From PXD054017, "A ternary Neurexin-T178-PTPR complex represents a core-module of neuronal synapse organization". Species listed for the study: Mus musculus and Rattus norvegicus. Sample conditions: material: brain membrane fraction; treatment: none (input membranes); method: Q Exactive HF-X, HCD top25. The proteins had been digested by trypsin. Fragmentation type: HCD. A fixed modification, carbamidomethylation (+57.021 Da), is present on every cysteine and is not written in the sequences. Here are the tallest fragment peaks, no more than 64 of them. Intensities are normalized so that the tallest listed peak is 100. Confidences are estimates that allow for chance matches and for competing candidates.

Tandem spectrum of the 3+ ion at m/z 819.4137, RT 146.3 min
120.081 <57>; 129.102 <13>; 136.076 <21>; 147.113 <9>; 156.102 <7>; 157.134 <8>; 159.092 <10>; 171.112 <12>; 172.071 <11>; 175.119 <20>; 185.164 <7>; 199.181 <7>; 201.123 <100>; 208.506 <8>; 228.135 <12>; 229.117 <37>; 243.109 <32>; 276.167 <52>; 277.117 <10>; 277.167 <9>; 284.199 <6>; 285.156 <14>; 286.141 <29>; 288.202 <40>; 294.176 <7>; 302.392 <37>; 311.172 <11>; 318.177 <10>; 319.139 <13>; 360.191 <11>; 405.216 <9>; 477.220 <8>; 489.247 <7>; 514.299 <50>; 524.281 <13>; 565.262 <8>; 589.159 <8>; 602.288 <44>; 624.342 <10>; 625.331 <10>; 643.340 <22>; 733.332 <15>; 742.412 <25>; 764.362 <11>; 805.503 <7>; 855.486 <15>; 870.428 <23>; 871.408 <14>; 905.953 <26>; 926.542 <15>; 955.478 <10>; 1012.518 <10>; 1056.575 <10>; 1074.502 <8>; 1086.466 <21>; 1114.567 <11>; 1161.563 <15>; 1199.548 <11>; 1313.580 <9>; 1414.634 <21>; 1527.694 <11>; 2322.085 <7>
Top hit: DIGFNVAVLLTNLSEHMPNDTR
Assignment confidence: very strong, 99%
Bond coverage: 15 of 21; Precursor neutral mass: 2455.219 Da; Order not shown by the fragments: D1-I2, V8-L9, S14-H16, P18-D20
Assigned peaks:
mz,ion
201.123,a2
120.081,immonium F
276.167,y2
602.288,y5
229.117,b2
286.141,b3
905.953,y16^2
870.428,y15^2
1086.466,y9
1414.634,y12
175.119,y1
733.332,y6
285.156,internal-NVA
319.139,internal-GFN
228.135,internal-NL
171.112,internal-IG
1199.548,y10
764.362,y13^2
1114.567,y20^2
1527.694,y13
318.177,internal-IGF
1012.518,y18^2
955.478,y17^2
1313.580,y11
277.167,y2+i
284.199,internal-AVL